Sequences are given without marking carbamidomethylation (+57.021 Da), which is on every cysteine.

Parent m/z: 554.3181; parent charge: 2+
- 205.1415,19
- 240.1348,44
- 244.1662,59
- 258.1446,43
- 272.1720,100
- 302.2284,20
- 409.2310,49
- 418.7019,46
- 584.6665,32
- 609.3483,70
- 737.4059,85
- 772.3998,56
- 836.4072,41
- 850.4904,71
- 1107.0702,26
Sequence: GSILQK[Lactyl]HPR 90%
Modified residues: lactylation on K6
Molecular formula: C48H82N16O14
Calculated monoisotopic mass: 1106.6196 Da
Precursor error: +1.8 ppm
Cleavages seen: 5 of 8
From protein: Translation initiation factor eIF2B subunit gamma (EIF2B3, Q9NR50)
Location: 184-192
Species: Homo sapiens
Peak assignments: 240.1348 (b3-18); 258.1446 (b3); 272.1720 (y2); 409.2310 (y3); 609.3483 (y4); 737.4059 (y5); 850.4904 (y6)

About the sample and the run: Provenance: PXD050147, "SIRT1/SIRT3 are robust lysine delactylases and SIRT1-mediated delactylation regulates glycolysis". Sampled organism(s): Homo sapiens. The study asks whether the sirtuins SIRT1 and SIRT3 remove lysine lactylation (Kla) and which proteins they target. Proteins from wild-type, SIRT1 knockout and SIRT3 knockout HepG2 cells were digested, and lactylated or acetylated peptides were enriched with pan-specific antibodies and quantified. Sample conditions: strain: HepG2; material: cells; health: hepatoblastoma; genotype: SIRT1 knockout; extract: lysine lactylation peptide enrichment (pan anti-Kla). The proteins underwent trypsin digestion. Mass spectrometer Q Exactive HF, fragmentation HCD.